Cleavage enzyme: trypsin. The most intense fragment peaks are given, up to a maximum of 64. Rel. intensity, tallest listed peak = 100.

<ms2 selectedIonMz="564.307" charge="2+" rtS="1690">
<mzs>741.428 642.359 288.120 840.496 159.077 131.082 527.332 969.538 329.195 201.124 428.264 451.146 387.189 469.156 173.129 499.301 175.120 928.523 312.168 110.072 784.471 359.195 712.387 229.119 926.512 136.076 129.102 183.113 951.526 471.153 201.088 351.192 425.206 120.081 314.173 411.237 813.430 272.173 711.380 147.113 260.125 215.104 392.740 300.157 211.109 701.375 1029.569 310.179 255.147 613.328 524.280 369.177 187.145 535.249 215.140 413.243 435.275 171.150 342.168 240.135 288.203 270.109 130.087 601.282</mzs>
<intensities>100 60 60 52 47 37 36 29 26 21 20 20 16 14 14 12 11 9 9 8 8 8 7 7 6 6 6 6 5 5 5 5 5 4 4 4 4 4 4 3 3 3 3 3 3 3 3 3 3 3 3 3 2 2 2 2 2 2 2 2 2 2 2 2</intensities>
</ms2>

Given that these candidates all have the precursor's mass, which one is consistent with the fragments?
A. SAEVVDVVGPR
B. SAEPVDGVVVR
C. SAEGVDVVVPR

A - SAEVVDVVGPR. The b and y ion matches total 13 for A, 5 for B and 6 for C.

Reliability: secure, 99%
Ions assigned: 131.082 -> a2, 159.077 -> b2, 175.120 -> y1, 201.088 -> internal AE, 201.124 -> internal EV-CO, 211.109 -> internal EV-H2O, 215.104 -> internal VD, 229.119 -> internal EV, 255.147 -> y2-NH3, 260.125 -> a3, 270.109 -> b3-H2O, 272.173 -> y2, 288.120 -> b3, 300.157 -> internal AEV, 312.168 -> y3-NH3, 314.173 -> internal VVD, 329.195 -> y3, 359.195 -> a4, 369.177 -> b4-H2O, 387.189 -> b4, 411.237 -> y4-NH3, 413.243 -> internal VVDV, 428.264 -> y4, 527.332 -> y5, 601.282 -> b6, 642.359 -> y6, 741.428 -> y7, 840.496 -> y8, 951.526 -> y9-H2O, 969.538 -> y9